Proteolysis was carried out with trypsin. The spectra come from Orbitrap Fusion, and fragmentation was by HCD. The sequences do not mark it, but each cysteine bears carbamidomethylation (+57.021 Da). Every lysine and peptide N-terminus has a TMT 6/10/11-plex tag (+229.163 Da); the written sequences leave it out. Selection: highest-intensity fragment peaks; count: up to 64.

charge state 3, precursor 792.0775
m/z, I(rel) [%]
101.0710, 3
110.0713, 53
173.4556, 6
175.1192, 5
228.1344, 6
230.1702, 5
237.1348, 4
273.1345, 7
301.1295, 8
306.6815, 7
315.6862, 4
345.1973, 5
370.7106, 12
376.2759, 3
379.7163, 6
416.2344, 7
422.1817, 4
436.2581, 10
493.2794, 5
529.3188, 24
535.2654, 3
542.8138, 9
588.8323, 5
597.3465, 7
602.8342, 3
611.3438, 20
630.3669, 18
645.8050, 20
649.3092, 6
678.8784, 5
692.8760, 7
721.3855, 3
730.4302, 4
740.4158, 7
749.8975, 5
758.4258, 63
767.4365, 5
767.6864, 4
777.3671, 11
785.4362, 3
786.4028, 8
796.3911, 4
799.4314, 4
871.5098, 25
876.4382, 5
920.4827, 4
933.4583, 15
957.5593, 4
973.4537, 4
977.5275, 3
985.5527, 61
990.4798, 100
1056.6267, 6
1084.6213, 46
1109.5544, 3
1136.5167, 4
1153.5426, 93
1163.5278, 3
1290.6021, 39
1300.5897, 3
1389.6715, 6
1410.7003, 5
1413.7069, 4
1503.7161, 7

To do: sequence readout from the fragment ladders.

Converting the precursor at m/z 792.0775 (3+) to neutral mass gives 2373.211 Da.

y ions in order from the C-terminus, measured from water plus a proton (19.018):
y1 175.1192: +156.1014 = R
y3 422.1817: +247.0625 = perhaps C(+57.02) + S (order unknown)
y4 535.2654: +113.0837 = L/I
y5 649.3092: +114.0438 = N
y6 777.3671: +128.0579 = Q
y7 876.4382: +99.0711 = V
y8 933.4583: +57.0201 = G
y9 990.4798: +57.0215 = G
y10 1153.5426: +163.0628 = Y
y11 1290.6021: +137.0595 = H
y12 1389.6715: +99.0694 = V
y13 1503.7161: +114.0446 = N
Gap between the last y ion and the whole peptide (MH+): 870.50 = a gap, not read here

Start at 1.007 (a proton) and follow the b series from the N-terminus:
b1 345.1973: +344.1900 = D with the terminal +229.16
b2 416.2344: +71.0371 = A
b3 529.3188: +113.0844 = L/I
b4 630.3669: +101.0481 = T
b5 758.4258: +128.0589 = Q
b6 871.5098: +113.0840 = L/I
b7 985.5527: +114.0429 = N
b8 1084.6213: +99.0686 = V

That gives DALTQLNVHYGGVQNL[247.0625]R; these steps do not settle the rest. Any L could be I.

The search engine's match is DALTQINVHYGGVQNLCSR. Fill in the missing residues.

The gap of 247.0625 is C[Carbamidomethyl]S, calculated 247.063.
The whole peptide comes to 2373.206 Da, against 2373.211 measured.

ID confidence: 99%
Assigned peaks: 101.07 = imm(Q), 110.07 = imm(H), 175.12 = y(1), 228.13 = internal IN, 230.17 = intact tag, 237.13 = internal VH, 273.13 = internal HY-CO, 301.13 = internal HY, 345.20 = b(1), 416.23 = b(2), 422.18 = y(3), 529.32 = b(3), 535.27 = y(4), 602.83 = b(9)-NH3++, 611.34 = b(9)++, 630.37 = b(4), 645.81 = y(11)++, 649.31 = y(5), 692.88 = b(10)++, 721.39 = b(11)++, 730.43 = a(5), 740.42 = b(5)-H2O, 749.90 = b(12)++, 758.43 = b(5), 777.37 = y(6), 786.40 = parent-NH3+++, 799.43 = b(13)++, 871.51 = b(6), 876.44 = y(7), 920.48 = b(15)++, 933.46 = y(8), 957.56 = a(7), 973.45 = y(9)-NH3, 985.55 = b(7), 990.48 = y(9), 1056.63 = a(8), 1084.62 = b(8), 1136.52 = y(10)-NH3, 1153.54 = y(10), 1290.60 = y(11), 1389.67 = y(12), 1503.72 = y(13)